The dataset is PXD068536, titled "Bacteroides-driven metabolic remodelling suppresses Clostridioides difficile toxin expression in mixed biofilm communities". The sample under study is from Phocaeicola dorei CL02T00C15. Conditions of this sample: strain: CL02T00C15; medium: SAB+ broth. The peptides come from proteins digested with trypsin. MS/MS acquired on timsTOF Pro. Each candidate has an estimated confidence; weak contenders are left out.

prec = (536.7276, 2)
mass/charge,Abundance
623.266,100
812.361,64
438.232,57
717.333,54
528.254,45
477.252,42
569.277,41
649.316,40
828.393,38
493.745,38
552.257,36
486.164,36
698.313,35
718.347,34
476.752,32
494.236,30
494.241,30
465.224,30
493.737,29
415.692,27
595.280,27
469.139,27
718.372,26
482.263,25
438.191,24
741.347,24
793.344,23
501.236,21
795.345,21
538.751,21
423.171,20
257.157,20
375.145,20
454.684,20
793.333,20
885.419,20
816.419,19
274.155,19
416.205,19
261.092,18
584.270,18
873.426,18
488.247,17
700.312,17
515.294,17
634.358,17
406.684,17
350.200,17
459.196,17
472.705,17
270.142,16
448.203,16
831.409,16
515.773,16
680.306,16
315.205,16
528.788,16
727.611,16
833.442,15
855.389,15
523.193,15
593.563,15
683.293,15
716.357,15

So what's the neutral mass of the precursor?
1071.441 Da, the result of (m/z minus 1.00728) times 2.

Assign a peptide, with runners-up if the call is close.
EMNEMYQK
Match confidence: very strong
Other contenders: none found

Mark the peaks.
[(812.36, "y(6)+"), (438.23, "y(3)+"), (569.28, "y(4)+"), (552.26, "y(4)-NH3+"), (486.16, "b(4)-H2O+"), (698.31, "y(5)+"), (795.35, "y(6)-NH3+"), (423.17, "int. MYQ"), (261.09, "b(2)+"), (406.68, "y(6)++"), (680.31, "y(5)-H2O+")]

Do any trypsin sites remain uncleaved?
It has none.